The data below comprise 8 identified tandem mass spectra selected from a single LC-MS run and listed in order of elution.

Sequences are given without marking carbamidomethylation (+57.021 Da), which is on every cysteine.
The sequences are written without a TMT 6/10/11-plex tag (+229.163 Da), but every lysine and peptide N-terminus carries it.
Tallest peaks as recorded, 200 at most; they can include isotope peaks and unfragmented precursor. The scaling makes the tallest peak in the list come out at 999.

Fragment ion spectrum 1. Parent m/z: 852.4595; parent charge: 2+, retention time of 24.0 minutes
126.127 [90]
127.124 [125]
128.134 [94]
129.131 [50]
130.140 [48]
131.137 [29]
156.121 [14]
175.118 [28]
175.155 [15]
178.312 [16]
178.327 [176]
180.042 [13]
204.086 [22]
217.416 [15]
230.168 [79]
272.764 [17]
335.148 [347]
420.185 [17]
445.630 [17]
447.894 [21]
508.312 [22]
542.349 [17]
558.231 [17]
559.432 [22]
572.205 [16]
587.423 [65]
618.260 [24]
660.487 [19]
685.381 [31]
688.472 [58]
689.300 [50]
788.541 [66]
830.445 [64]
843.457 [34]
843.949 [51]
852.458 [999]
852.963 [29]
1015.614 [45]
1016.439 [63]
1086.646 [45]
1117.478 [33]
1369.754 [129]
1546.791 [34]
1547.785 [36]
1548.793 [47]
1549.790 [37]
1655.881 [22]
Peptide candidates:
1. KTPTEAPADCR (very high)
Formula: C66[13C]8H124N18[15N]2O23S; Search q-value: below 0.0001; From protein: E3 ubiquitin-protein ligase HUWE1 (HUWE1, Q7Z6Z7); Measured neutral mass: 1702.904 Da
Marked peaks: {"126.127": "reporter ion", "127.124": "reporter ion", "128.134": "reporter ion", "129.131": "reporter ion", "130.140": "reporter ion", "131.137": "reporter ion", "175.118": "y1", "230.168": "whole tag", "335.148": "y2", "508.312": "b5^2", "559.432": "a1", "587.423": "b1", "618.260": "y5", "660.487": "a2", "685.381": "b9^2", "688.472": "b2", "689.300": "y6", "843.457": "parent-H2O^2", "843.949": "parent-NH3^2", "852.458": "parent^2", "852.963": "parent^2 13C", "1015.614": "b5", "1016.439": "y9", "1086.646": "b6", "1117.478": "y10", "1369.754": "b9"}

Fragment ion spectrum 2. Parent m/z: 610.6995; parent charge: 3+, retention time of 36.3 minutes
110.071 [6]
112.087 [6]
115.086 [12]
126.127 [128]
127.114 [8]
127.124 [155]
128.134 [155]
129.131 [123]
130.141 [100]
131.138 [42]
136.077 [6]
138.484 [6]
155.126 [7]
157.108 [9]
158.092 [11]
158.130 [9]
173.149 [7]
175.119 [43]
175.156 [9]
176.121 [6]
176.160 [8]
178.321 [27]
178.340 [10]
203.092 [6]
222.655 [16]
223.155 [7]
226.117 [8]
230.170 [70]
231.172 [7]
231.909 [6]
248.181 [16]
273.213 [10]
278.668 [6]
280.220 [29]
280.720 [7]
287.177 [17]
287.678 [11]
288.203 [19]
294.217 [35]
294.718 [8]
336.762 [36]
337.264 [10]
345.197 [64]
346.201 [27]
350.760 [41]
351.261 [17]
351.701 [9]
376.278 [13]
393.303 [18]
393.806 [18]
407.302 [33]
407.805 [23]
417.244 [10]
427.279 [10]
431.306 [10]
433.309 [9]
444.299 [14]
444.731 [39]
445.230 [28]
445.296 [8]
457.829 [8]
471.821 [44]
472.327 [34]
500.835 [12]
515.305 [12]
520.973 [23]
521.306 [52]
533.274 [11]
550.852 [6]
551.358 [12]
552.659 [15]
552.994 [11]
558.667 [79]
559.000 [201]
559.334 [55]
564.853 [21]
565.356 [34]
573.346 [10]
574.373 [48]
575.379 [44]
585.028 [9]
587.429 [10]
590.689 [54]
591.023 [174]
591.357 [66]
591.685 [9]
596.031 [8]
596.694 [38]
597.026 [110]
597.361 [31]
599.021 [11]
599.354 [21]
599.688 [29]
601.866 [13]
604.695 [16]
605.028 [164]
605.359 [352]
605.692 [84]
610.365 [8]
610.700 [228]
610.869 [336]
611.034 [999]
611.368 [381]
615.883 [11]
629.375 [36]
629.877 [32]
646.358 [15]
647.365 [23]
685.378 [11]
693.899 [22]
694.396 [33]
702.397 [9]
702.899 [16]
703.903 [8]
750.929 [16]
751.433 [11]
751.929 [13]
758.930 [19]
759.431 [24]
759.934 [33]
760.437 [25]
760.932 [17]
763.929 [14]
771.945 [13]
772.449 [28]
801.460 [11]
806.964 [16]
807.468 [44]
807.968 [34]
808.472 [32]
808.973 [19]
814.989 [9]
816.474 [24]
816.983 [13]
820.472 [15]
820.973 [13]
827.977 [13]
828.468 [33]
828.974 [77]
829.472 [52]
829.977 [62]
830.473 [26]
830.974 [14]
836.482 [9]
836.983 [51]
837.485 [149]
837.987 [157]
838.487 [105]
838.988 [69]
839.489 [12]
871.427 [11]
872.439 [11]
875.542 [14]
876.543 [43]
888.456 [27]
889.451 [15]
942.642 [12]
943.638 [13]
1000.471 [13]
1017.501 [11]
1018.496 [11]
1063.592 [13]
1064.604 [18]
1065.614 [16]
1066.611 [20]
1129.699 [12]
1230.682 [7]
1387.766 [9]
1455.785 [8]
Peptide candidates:
1. KLLEGEEERLR (very high)
Formula: C74[13C]8H142N20[15N]2O24; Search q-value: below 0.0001; From protein: Prelamin-A/C (LMNA, P02545); Measured neutral mass: 1829.077 Da
Marked peaks: {"112.087": "R-NH3 immonium", "126.127": "reporter ion", "127.124": "reporter ion", "128.134": "reporter ion", "129.131": "reporter ion", "130.141": "reporter ion", "131.138": "reporter ion", "157.108": "y1-H2O", "158.092": "y1-NH3", "175.119": "y1", "176.121": "y1 13C", "222.655": "y3^2", "223.155": "y3^2 13C", "230.170": "whole tag", "231.172": "whole tag 13C", "278.668": "y4-NH3^2", "287.177": "y4^2", "287.678": "y4^2 13C", "288.203": "y2", "294.217": "b1^2", "294.718": "b1^2 13C", "350.760": "b2^2", "351.261": "b2^2 13C", "351.701": "y5^2", "407.302": "b3^2", "407.805": "b3^2 13C", "427.279": "y3-NH3", "444.299": "y3", "444.731": "y7^2", "445.230": "y7^2 13C", "471.821": "b4^2", "472.327": "b4^2 13C", "564.853": "b6^2", "573.346": "y4", "587.429": "b1", "604.695": "parent-H2O^3", "605.028": "parent-NH3^3", "605.359": "parent-NH3^3 13C", "605.692": "parent-NH3^3 13C2", "610.700": "parent^3", "629.375": "b7^2", "629.877": "b7^2 13C", "685.378": "b8-NH3^2", "693.899": "b8^2", "694.396": "b8^2 13C", "702.397": "y5", "771.945": "b9^2", "871.427": "y7-NH3", "888.456": "y7", "942.642": "b4", "943.638": "b4 13C", "1000.471": "y8-NH3", "1017.501": "y8", "1018.496": "y8 13C"}

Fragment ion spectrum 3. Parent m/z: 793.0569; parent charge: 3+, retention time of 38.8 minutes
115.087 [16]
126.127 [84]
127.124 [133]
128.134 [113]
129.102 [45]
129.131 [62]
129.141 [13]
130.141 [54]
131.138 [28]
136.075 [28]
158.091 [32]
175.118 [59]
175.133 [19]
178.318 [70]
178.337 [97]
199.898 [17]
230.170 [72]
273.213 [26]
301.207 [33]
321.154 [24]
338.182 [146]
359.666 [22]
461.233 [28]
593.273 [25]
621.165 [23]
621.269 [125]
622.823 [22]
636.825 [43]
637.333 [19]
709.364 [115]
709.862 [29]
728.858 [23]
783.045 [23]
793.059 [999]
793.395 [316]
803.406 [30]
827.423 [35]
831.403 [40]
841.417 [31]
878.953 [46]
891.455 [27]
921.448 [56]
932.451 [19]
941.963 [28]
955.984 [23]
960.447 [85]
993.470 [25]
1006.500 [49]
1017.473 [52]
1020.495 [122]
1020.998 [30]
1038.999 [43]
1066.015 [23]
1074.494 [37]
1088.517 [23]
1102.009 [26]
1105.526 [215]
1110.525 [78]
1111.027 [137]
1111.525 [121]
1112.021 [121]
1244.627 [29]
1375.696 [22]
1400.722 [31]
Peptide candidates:
1. ACCPLEGVRPSPQQTEYR (very high)
Formula: C97[13C]4H162N29[15N]O32S2; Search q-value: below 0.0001; From protein: tRNA (uracil-5-)-methyltransferase homolog A (TRMT2A, Q8IZ69); Measured neutral mass: 2376.149 Da
Marked peaks: {"126.127": "reporter ion", "127.124": "reporter ion", "128.134": "reporter ion", "129.131": "reporter ion", "129.141": "reporter ion", "130.141": "reporter ion", "131.138": "reporter ion", "136.075": "Y immonium", "158.091": "y1-NH3", "175.118": "y1", "230.170": "whole tag", "273.213": "a1", "301.207": "b1", "321.154": "y2-NH3", "338.182": "y2", "461.233": "b2", "593.273": "a3", "621.269": "b3", "636.825": "b9^2", "709.364": "y12^2", "709.862": "y12^2 13C", "728.858": "b11^2", "793.059": "parent^3", "793.395": "parent^3 13C", "803.406": "a5", "831.403": "b5", "841.417": "b13^2", "878.953": "y15^2", "921.448": "y7", "932.451": "a6", "955.984": "b15^2", "960.447": "b6", "1017.473": "b7", "1020.495": "b16^2", "1020.998": "b16^2 13C", "1038.999": "y17^2", "1088.517": "y9-NH3", "1102.009": "b17^2", "1105.526": "y9"}

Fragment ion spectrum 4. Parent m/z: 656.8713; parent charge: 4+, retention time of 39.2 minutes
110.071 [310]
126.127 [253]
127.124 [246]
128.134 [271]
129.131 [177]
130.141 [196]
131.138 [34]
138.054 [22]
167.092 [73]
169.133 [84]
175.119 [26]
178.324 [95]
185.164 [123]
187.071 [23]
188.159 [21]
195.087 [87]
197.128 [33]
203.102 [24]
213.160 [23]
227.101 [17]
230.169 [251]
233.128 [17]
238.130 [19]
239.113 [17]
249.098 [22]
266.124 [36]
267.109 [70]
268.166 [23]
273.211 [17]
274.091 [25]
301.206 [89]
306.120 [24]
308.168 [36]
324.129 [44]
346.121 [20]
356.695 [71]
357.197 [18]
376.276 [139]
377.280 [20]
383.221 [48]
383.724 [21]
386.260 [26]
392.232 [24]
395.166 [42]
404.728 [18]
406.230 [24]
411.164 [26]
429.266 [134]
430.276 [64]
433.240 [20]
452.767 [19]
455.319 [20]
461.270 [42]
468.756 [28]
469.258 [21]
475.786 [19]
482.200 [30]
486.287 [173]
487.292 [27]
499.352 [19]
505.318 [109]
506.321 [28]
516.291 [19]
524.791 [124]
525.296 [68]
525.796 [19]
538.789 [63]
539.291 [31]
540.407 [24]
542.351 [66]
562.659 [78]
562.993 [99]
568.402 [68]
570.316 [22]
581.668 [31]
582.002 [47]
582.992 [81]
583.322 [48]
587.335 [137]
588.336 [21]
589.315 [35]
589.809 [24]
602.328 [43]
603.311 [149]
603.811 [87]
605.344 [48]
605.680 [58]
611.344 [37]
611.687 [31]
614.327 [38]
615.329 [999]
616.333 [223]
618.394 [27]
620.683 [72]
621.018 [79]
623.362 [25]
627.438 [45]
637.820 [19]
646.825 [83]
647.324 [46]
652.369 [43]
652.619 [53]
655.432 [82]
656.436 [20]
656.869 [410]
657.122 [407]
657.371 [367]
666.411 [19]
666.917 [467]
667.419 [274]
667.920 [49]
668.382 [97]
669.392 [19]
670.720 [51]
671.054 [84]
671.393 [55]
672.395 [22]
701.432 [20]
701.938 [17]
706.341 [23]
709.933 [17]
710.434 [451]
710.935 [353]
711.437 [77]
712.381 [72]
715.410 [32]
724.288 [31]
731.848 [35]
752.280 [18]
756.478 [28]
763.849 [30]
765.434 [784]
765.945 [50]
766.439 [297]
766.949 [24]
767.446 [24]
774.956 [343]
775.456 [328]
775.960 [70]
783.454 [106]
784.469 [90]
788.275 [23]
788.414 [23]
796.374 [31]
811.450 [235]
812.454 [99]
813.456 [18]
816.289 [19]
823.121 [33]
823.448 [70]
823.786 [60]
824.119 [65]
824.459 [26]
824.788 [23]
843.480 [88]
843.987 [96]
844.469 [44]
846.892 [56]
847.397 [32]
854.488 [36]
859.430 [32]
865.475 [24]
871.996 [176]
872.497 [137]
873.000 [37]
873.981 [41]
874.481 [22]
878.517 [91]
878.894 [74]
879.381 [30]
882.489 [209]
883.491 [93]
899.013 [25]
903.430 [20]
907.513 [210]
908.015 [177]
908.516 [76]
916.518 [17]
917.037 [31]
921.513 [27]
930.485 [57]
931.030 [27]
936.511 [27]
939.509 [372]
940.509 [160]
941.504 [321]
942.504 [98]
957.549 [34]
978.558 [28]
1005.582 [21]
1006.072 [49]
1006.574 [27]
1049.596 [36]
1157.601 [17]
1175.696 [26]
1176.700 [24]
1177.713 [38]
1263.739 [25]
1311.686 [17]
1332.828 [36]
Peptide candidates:
1. AQGEPVAGHESPKIPYEK (very high)
Formula: C110[13C]12H193N26[15N]3O34; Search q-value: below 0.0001; From protein: Protein transport protein Sec31A (SEC31A, O94979); Measured neutral mass: 2623.456 Da
Marked peaks: {"110.071": "H immonium", "126.127": "reporter ion", "127.124": "reporter ion", "128.134": "reporter ion", "129.131": "reporter ion", "130.141": "reporter ion", "131.138": "reporter ion", "167.092": "internal-GH-CO", "169.133": "internal-PV-CO", "187.071": "internal-GE", "195.087": "internal-GH", "197.128": "internal-PV", "227.101": "internal-EP", "230.169": "whole tag", "239.113": "internal-HE-CO", "249.098": "internal-HE-H2O", "266.124": "internal-AGH", "267.109": "internal-HE", "268.166": "internal-PVA", "273.211": "a1", "301.206": "b1", "306.120": "internal-GHE-H2O", "324.129": "internal-GHE", "376.276": "y1", "377.280": "y1 13C", "383.221": "y4^2", "383.724": "y4^2 13C", "395.166": "internal-AGHE", "411.164": "internal-GHES", "429.266": "b2", "455.319": "internal-PK", "486.287": "b3", "487.292": "b3 13C", "505.318": "y2", "506.321": "y2 13C", "538.789": "b9^2", "539.291": "b9^2 13C", "542.351": "internal-SPK", "562.659": "y10^3", "562.993": "y10^3 13C", "568.402": "internal-PKI", "581.668": "y11^3", "582.002": "y11^3 13C", "582.992": "b13^3", "583.322": "b13^3 13C", "587.335": "a4", "588.336": "a4 13C", "603.311": "b10^2", "603.811": "b10^2 13C", "605.344": "y12^3", "605.680": "y12^3 13C", "615.329": "b4", "616.333": "b4 13C", "618.394": "y6^2", "620.683": "b14^3", "621.018": "b14^3 13C", "637.820": "b11-H2O^2", "646.825": "b11^2", "647.324": "b11^2 13C", "652.369": "parent-H2O^4", "652.619": "parent-NH3^4", "655.432": "internal-SPKI", "656.436": "internal-SPKI 13C", "656.869": "parent^4", "657.122": "parent^4 13C", "657.371": "parent^4 13C2", "666.917": "y7^2", "667.419": "y7^2 13C", "667.920": "y7^2 13C2", "668.382": "y3", "670.720": "y14^3", "671.054": "y14^3 13C", "671.393": "internal-ESPK", "672.395": "internal-ESPK 13C", "701.432": "y8-H2O^2", "701.938": "y8-H2O^2 13C", "710.434": "y8^2", "710.935": "y8^2 13C", "711.437": "y8^2 13C2", "712.381": "b5", "765.434": "y4", "765.945": "y9-H2O^2", "766.439": "y4 13C", "767.446": "y4 13C2", "774.956": "y9^2", "775.456": "y9^2 13C", "775.960": "y9^2 13C2", "783.454": "a6", "811.450": "b6", "812.454": "b6 13C", "813.456": "b6 13C2", "843.480": "y10^2", "843.987": "y10^2 13C", "854.488": "a7", "871.996": "y11^2", "872.497": "y11^2 13C", "873.000": "y11^2 13C2", "873.981": "b13^2", "874.481": "b13^2 13C", "878.517": "y5", "882.489": "b7", "883.491": "b7 13C", "907.513": "y12^2", "908.015": "y12^2 13C", "908.516": "y12^2 13C2", "939.509": "b8", "940.509": "b8 13C", "1005.582": "y14^2", "1332.828": "y7"}

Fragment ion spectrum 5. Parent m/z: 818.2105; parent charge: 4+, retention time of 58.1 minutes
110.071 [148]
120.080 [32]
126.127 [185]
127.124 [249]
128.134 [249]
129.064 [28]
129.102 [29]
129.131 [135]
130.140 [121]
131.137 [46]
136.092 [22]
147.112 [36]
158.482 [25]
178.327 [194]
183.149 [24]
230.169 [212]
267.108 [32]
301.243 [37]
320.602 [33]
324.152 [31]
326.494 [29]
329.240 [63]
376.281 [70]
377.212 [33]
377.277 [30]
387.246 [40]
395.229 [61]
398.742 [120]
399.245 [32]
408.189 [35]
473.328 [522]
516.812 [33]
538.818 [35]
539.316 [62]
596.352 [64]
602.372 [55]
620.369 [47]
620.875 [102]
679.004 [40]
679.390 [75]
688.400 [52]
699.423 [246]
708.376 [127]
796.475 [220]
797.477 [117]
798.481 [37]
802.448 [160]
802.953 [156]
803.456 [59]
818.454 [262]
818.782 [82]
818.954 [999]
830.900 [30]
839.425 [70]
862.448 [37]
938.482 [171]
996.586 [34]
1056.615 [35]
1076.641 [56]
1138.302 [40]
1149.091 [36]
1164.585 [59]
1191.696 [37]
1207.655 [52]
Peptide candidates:
1. KADTTTPTTIDPIHEPPSLPPEPK (high)
Formula: C139[13C]12H244N31[15N]3O45; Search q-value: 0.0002; From protein: Bromodomain-containing protein 4 (BRD4, O60885); Measured neutral mass: 3268.813 Da
Marked peaks: {"110.071": "H immonium", "126.127": "reporter ion", "127.124": "reporter ion", "128.134": "reporter ion", "129.131": "reporter ion", "130.140": "reporter ion", "131.137": "reporter ion", "230.169": "whole tag", "267.108": "internal-HE", "376.281": "y1", "387.246": "b3^2", "395.229": "internal-PPSL", "398.742": "y5^2", "399.245": "y5^2 13C", "473.328": "y2", "538.818": "b6^2", "602.372": "y3", "679.390": "b9-H2O^2", "688.400": "b9^2", "699.423": "y4", "796.475": "y5", "797.477": "y5 13C", "798.481": "y5 13C2", "802.448": "b11^2", "802.953": "b11^2 13C", "803.456": "b11^2 13C2", "996.586": "y7", "1076.641": "b6"}

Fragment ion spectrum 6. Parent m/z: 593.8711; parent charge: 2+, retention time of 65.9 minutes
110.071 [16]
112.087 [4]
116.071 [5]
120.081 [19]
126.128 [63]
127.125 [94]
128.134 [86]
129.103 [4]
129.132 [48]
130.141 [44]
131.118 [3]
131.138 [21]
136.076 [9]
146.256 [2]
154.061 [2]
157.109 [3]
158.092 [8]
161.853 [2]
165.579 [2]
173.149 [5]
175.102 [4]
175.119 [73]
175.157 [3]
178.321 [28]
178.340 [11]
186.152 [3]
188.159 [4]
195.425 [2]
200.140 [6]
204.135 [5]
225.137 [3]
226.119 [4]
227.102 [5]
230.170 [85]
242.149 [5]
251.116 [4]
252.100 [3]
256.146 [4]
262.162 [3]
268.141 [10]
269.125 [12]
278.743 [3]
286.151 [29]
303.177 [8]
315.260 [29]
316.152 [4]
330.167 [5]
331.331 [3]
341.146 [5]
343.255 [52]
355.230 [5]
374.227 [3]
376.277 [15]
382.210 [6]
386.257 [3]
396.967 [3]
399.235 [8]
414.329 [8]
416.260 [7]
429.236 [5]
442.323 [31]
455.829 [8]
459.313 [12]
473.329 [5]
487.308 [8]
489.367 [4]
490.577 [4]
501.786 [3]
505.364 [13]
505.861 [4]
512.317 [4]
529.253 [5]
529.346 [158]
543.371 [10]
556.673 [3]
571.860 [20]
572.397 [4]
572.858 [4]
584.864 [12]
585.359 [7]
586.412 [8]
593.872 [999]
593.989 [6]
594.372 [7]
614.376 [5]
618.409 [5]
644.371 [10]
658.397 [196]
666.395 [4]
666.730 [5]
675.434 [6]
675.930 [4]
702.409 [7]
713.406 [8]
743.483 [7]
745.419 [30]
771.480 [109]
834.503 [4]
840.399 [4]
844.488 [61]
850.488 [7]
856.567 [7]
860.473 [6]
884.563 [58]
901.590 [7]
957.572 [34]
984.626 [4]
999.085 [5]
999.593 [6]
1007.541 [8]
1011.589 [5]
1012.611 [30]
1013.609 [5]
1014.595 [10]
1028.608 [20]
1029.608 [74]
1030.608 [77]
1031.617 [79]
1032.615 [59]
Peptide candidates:
1. LVTDLLQR (very high)
Formula: C50[13C]4H96N13[15N]O15; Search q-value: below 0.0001; From protein: Inhibitor of nuclear factor kappa-B kinase-interacting protein (IKBIP, Q70UQ0); Measured neutral mass: 1185.728 Da
Marked peaks: {"112.087": "R-NH3 immonium", "126.128": "reporter ion", "127.125": "reporter ion", "128.134": "reporter ion", "129.132": "reporter ion", "130.141": "reporter ion", "131.138": "reporter ion", "157.109": "y1-H2O", "158.092": "y1-NH3", "175.119": "y1", "230.170": "whole tag", "242.149": "internal-LQ", "286.151": "y2-NH3", "303.177": "y2", "315.260": "a1", "316.152": "internal-VTD", "330.167": "internal-TDL", "343.255": "b1", "399.235": "y3-NH3", "414.329": "a2", "416.260": "y3", "429.236": "internal-VTDL", "442.323": "b2", "512.317": "y4-NH3", "529.346": "y4", "543.371": "b3", "584.864": "parent-H2O^2", "593.872": "parent^2", "594.372": "parent^2 13C", "644.371": "y5", "658.397": "b4", "743.483": "a5", "745.419": "y6", "771.480": "b5", "844.488": "y7", "856.567": "a6", "884.563": "b6"}

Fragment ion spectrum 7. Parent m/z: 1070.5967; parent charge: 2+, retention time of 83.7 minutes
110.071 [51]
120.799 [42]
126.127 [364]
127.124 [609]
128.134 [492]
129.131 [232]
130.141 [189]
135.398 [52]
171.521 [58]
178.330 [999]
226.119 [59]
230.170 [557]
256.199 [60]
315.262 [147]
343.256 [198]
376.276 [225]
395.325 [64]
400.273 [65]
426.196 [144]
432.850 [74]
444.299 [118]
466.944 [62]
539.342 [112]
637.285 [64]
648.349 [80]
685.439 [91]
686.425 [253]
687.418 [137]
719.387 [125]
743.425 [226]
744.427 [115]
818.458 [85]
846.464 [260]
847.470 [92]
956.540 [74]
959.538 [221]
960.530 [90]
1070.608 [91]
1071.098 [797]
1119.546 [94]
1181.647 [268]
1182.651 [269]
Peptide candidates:
1. ITLECLPQNVGFYK (very high)
Formula: C93[13C]8H160N20[15N]2O26S; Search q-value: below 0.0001; From protein: Glucosamine 6-phosphate N-acetyltransferase (GNPNAT1, Q96EK6); Measured neutral mass: 2139.179 Da
Marked peaks: {"126.127": "reporter ion", "127.124": "reporter ion", "128.134": "reporter ion", "129.131": "reporter ion", "130.141": "reporter ion", "226.119": "internal-PQ", "230.170": "whole tag", "315.262": "a1", "343.256": "b1", "376.276": "y1", "444.299": "b2", "539.342": "y2", "686.425": "b4", "743.425": "y4", "744.427": "y4 13C", "818.458": "a5", "846.464": "b5", "847.470": "b5 13C", "956.540": "y6", "959.538": "b6", "1181.647": "y8", "1182.651": "y8 13C"}

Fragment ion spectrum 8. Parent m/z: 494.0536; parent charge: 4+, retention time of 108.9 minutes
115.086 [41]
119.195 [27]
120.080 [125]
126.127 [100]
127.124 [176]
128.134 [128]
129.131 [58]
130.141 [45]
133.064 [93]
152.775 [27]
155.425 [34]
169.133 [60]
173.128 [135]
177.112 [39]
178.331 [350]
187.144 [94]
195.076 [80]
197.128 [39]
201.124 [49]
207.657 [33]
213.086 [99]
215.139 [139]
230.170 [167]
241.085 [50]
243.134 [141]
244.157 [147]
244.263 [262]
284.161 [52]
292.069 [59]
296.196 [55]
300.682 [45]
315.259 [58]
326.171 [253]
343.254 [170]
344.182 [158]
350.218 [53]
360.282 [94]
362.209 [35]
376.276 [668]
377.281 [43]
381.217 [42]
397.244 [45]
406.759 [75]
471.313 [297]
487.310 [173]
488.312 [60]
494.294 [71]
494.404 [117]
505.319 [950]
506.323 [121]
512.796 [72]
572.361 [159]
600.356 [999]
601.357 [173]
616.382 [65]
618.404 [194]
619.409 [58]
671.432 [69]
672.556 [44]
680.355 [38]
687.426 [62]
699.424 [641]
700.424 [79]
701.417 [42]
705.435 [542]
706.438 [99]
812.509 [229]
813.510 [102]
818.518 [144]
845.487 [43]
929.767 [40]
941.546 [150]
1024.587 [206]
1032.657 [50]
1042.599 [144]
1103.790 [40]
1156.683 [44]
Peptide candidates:
1. LQEVIETLLSLEK (very high)
Formula: C84[13C]8H159N17[15N]2O27; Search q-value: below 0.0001; From protein: 26S proteasome non-ATPase regulatory subunit 12 (PSMD12, O00232); Measured neutral mass: 1972.185 Da
Marked peaks: {"126.127": "reporter ion", "127.124": "reporter ion", "128.134": "reporter ion", "129.131": "reporter ion", "130.141": "reporter ion", "173.128": "internal-LS-CO", "187.144": "internal-TL-CO", "197.128": "internal-TL-H2O", "201.124": "internal-LS", "215.139": "internal-TL", "230.170": "whole tag", "243.134": "internal-IE", "244.157": "y2-H2O^2", "315.259": "a1", "326.171": "internal-IET-H2O", "343.254": "b1", "344.182": "internal-IET", "376.276": "y1", "377.281": "y1 13C", "471.313": "b2", "487.310": "y2-H2O", "488.312": "y2-H2O 13C", "505.319": "y2", "506.323": "y2 13C", "572.361": "a3", "600.356": "b3", "601.357": "b3 13C", "618.404": "y3", "619.409": "y3 13C", "671.432": "a4", "687.426": "y10^2", "699.424": "b4", "700.424": "b4 13C", "705.435": "y4", "706.438": "y4 13C", "812.509": "b5", "813.510": "b5 13C", "818.518": "y5", "941.546": "b6", "1024.587": "b7-H2O", "1032.657": "y7", "1042.599": "b7"}

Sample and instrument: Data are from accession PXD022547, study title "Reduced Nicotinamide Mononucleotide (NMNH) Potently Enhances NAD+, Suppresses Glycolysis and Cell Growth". This sample is of Homo sapiens origin. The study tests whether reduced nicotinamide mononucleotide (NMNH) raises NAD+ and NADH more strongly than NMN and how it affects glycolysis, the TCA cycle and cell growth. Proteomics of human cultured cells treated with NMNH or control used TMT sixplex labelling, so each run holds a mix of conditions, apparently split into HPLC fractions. Proteins extracted in 8 M urea, reduced, alkylated, trypsin digested 14 h, TMT sixplex labelled, pooled, desalted, HPLC fractionated; nano-LC-MS/MS on Orbitrap Fusion Lumos in data-dependent acquisition. Conditions of this sample: material: cultured cells. Digestion: trypsin. For these measurements the instrument was Orbitrap Fusion Lumos and fragmentation was done by HCD.